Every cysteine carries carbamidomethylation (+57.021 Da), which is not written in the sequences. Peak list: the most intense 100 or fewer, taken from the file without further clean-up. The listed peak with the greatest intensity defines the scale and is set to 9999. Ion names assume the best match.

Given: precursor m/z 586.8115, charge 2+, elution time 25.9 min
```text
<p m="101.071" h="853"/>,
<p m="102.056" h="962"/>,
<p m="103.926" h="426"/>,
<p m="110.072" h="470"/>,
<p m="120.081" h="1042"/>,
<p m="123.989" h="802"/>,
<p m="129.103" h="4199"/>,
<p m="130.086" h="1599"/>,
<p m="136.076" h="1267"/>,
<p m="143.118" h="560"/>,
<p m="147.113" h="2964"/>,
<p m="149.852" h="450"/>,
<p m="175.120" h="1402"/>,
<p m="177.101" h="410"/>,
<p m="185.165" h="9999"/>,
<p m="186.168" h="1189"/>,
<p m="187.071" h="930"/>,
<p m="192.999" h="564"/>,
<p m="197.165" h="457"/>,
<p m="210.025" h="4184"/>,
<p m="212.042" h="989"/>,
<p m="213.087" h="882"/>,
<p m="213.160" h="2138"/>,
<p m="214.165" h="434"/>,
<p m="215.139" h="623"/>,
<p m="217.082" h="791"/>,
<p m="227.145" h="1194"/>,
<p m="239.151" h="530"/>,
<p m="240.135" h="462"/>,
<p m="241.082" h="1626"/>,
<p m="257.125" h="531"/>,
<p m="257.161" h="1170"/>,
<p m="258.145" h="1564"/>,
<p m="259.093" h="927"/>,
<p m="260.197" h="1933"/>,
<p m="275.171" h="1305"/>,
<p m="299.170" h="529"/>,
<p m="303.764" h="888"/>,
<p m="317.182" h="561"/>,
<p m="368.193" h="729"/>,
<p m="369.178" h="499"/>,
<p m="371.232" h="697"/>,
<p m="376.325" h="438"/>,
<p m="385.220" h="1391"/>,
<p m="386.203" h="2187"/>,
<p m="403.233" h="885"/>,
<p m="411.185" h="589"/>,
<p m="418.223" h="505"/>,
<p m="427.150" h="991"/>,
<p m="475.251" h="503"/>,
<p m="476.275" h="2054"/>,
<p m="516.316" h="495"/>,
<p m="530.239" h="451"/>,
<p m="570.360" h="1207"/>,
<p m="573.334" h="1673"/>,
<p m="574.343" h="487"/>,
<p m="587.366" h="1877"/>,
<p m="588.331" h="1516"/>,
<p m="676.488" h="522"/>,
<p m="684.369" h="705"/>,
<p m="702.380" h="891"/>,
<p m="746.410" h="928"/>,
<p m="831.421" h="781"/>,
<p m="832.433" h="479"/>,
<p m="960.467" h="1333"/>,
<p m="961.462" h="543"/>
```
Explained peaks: 147.113 (y1 +K), 275.171 (y2 +Q), 403.233 (y3 +Q), 516.316 (y4 +L), 573.334 (y5 +G), 702.380 (y6 +E), 831.421 (y7 +E), 960.467 (y8 +E), 213.160 (b2 +VI), 129.103 (y1-H2O), 130.086 (y1-NH3), 257.161 (y2-H2O), 258.145 (y2-NH3), 385.220 (y3-H2O), 386.203 (y3-NH3), 684.369 (y6-H2O), 185.165 (a2), 299.170 (GLQ internal), 101.071 (Imm-Q), 102.056 (Imm-E), 186.168 (a2 13C), 214.165 (b2 13C), 574.343 (y5 13C)
Interpretation: VIEEEGLQQK, probability 99%
Chemical formula: C50H85N13O19
Mass error: -0.0 ppm
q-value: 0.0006
Protein: Alanine--glyoxylate aminotransferase 2-like (CG8745, Q9VU95)
Protein positions: 339-348
Observed mass: 1171.608 Da
Order not shown by the fragments: V1-I2

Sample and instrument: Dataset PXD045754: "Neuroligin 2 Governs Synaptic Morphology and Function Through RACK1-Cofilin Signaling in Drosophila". organism=Drosophila melanogaster. Conditions of this sample: extract: affinity pull-down. Enzyme used for proteolysis: trypsin. Spectra were acquired by HCD fragmentation; the instrument was Q Exactive.